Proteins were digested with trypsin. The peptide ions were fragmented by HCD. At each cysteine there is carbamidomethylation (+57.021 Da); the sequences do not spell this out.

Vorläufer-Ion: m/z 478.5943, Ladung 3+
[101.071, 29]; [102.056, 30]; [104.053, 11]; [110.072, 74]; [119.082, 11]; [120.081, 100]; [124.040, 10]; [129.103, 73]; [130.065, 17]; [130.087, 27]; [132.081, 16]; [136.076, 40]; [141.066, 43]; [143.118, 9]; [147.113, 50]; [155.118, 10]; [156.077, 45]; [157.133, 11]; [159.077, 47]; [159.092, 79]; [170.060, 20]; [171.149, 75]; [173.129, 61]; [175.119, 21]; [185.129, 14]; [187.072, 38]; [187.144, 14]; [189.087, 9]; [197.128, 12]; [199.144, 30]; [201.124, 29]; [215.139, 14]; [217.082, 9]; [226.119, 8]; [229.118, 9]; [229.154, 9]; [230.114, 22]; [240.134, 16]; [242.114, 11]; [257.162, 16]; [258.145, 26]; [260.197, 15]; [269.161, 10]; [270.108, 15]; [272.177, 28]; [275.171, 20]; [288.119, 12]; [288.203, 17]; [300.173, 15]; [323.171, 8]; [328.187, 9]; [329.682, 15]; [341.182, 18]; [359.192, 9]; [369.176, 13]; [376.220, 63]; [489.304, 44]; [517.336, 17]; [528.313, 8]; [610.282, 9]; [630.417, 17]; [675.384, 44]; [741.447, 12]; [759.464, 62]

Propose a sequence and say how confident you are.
{"GETVTGTIWITQK": "almost certain"}

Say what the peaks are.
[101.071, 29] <Q immonium>; [102.056, 30] <E immonium>; [104.053, 11] <?>; [110.072, 74] <?>; [119.082, 11] <?>; [120.081, 100] <?>; [124.040, 10] <?>; [129.103, 73] <y1-H2O>; [130.065, 17] <?>; [130.087, 27] <y1-NH3>; [132.081, 16] <?>; [136.076, 40] <?>; [141.066, 43] <?>; [143.118, 9] <?>; [147.113, 50] <y1>; [155.118, 10] <?>; [156.077, 45] <?>; [157.133, 11] <?>; [159.077, 47] <a2>; [159.092, 79] <W immonium>; [170.060, 20] <?>; [171.149, 75] <?>; [173.129, 61] <?>; [175.119, 21] <?>; [185.129, 14] <?>; [187.072, 38] <b2>; [187.144, 14] <?>; [189.087, 9] <?>; [197.128, 12] <?>; [199.144, 30] <?>; [201.124, 29] <?>; [215.139, 14] <?>; [217.082, 9] <?>; [226.119, 8] <?>; [229.118, 9] <?>; [229.154, 9] <?>; [230.114, 22] <?>; [240.134, 16] <?>; [242.114, 11] <?>; [257.162, 16] <y2-H2O>; [258.145, 26] <y2-NH3>; [260.197, 15] <?>; [269.161, 10] <?>; [270.108, 15] <b3-H2O>; [272.177, 28] <?>; [275.171, 20] <y2>; [288.119, 12] <b3>; [288.203, 17] <?>; [300.173, 15] <?>; [323.171, 8] <?>; [328.187, 9] <?>; [329.682, 15] <y5-NH3^2>; [341.182, 18] <?>; [359.192, 9] <y3-NH3>; [369.176, 13] <b4-H2O>; [376.220, 63] <y3>; [489.304, 44] <y4>; [517.336, 17] <?>; [528.313, 8] <?>; [610.282, 9] <?>; [630.417, 17] <?>; [675.384, 44] <y5>; [741.447, 12] <?>; [759.464, 62] <?>
Likely interfering peptide: VVEIGSILK, charge 2, m/z 479.30; its peaks: 199.14 is b2, 260.20 is y2, 328.19 is b3, 517.34 is y5, 630.42 is y6, 759.46 is y7